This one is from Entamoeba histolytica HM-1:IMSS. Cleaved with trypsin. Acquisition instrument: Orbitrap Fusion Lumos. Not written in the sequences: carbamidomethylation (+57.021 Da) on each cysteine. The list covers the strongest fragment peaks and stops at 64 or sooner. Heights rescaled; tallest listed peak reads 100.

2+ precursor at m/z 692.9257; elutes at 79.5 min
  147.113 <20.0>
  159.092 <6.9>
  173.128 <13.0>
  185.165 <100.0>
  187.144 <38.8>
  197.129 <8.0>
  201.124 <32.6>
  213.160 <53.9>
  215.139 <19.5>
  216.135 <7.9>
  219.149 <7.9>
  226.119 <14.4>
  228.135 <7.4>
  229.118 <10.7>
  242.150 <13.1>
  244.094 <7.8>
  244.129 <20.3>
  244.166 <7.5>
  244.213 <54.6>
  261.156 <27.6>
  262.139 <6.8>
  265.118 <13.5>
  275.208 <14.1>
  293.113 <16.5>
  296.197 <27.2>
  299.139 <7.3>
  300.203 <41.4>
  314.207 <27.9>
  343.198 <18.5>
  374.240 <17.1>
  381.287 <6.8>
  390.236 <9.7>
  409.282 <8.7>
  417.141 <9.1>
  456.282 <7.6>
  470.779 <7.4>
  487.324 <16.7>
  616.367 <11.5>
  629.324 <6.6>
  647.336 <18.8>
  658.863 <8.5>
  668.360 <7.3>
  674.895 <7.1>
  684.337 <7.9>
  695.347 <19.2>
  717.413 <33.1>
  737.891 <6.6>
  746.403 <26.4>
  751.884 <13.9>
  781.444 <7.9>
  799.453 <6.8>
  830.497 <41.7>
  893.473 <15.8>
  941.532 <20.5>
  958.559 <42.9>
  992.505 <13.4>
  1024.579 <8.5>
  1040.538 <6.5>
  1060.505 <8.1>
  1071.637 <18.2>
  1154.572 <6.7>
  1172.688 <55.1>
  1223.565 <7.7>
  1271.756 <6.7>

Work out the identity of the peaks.
y1	147.113
y2	261.156
y3	374.240
y4	487.324
y5	616.367
y6	717.413
y7	830.497
y8	958.559
y9	1071.637
y10	1172.688
y11	1271.756
b2	213.160
b3	314.207
y2-NH3	244.129
y8-NH3	941.532
y8-H2O++	470.779
b3-H2O	296.197
b4-H2O	409.282
a2	185.165
int VT-CO	173.128
int TL-CO	187.144
int TL-H2O	197.129
int VT	201.124
int TL	215.139
int LN	228.135
int LQ	242.150
int TLQ	343.198
int TLQL	456.282

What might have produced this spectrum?
* IVTLQLTELLNK (prob. 0.99)

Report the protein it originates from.
Uncharacterized protein (EHI_035430, C4LXX4), residues 974 to 985.

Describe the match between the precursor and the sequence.
The theoretical value, m/z 692.9241, yields a relative error of +2.3 ppm.